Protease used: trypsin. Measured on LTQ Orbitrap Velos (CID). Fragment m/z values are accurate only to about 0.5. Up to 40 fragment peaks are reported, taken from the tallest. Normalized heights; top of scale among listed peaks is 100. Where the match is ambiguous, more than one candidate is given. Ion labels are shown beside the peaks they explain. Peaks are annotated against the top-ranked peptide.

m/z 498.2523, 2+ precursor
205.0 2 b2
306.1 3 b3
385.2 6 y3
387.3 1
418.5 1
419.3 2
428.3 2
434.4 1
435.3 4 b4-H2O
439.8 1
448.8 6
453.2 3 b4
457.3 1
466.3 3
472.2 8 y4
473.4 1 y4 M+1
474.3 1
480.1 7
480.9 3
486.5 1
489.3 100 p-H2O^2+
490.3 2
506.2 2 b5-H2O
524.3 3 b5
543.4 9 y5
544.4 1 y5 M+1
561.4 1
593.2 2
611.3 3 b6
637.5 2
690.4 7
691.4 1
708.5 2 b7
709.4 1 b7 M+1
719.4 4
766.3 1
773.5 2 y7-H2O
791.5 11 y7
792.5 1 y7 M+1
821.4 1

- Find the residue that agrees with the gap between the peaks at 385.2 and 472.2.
  The separation is 87.0, consistent with serine (S) at residue mass 87.0.

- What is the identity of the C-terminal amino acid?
  R = arginine.

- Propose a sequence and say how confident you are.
  GM[Oxidation]TFASPLR
P(correct): 99%

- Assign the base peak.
  That's p-H2O^2+ at m/z 489.3, in other words the whole peptide after loss of water.

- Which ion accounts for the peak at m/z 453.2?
  m/z 453.2: b4, the first 4 residues (GMTF), charge 1+.

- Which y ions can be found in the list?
  y3, y4, y5 and y7.

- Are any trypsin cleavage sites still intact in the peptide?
  There are none.